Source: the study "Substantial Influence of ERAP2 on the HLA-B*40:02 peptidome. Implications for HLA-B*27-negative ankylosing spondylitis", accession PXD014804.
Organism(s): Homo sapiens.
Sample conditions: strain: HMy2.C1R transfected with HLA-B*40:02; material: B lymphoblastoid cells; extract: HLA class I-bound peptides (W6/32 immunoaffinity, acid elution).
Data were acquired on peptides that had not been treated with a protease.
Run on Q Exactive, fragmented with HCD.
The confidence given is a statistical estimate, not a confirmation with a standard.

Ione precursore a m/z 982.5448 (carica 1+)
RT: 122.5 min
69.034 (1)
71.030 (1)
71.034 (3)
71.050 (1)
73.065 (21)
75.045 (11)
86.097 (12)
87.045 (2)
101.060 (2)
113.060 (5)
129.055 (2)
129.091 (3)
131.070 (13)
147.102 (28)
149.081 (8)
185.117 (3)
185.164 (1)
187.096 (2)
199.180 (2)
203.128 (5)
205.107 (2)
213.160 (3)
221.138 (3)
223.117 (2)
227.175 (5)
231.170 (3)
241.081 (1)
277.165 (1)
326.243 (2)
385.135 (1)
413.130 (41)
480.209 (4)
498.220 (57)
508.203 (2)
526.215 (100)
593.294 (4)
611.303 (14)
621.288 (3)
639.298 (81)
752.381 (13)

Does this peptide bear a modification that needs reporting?
The answer is yes: cyclisation to pyroglutamate on the N-terminus.

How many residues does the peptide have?
Peptide length = 9 residues.

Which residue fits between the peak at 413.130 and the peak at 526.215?
The gap comes to 113.085. The residue that fits is leucine or isoleucine (L/I), residue mass 113.084.

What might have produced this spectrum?
1. [-17.0265]-QEGDIILVL, 99%

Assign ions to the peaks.
526.22	b5
639.30	b6
498.22	a5
413.13	b4
611.30	a6
752.38	b7
86.10	imm L/I
227.18	internal II
231.17	y2
213.16	y2-H2O
621.29	b6-H2O
326.24	y3-H2O
508.20	b5-H2O
199.18	internal II-CO
241.08	b2
385.14	a4

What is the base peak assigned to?
Ion b5 is the peak at m/z 526.215: the first 5 residues (QEGDI), charge 1+.

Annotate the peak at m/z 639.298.
m/z 639.298 is b6: the first 6 residues (QEGDII), charge 1+.